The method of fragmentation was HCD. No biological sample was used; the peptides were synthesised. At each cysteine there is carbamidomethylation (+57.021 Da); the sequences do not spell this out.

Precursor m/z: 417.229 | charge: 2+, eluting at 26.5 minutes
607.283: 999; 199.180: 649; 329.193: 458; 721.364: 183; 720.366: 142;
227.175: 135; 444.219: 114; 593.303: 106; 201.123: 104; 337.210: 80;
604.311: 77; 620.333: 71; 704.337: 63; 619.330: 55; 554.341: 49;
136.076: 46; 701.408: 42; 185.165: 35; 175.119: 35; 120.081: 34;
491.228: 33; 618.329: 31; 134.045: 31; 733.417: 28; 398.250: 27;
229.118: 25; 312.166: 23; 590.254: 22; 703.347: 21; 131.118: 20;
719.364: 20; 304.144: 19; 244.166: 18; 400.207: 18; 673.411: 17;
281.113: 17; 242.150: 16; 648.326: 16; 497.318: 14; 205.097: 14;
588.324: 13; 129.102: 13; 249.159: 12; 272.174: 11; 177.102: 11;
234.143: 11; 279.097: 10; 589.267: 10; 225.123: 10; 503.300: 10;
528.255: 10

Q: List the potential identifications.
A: LIYDGPR, probability 99%

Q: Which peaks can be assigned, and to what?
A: 607.283 -> y5, 199.180 -> a2, 329.193 -> y3, 720.366 -> y6, 227.175 -> b2, 444.219 -> y4, 136.076 -> Y immonium, 175.119 -> y1, 312.166 -> y3-NH3, 590.254 -> y5-NH3, 304.144 -> y5²⁺, 272.174 -> y2, 279.097 -> int YD, 589.267 -> y5-H2O

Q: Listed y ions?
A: y1, y2, y3, y4, y5 and y6.

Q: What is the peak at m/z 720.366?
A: You are looking at y6 at m/z 720.366, which corresponds to the last 6 residues (IYDGPR), charge 1+.

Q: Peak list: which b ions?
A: b2.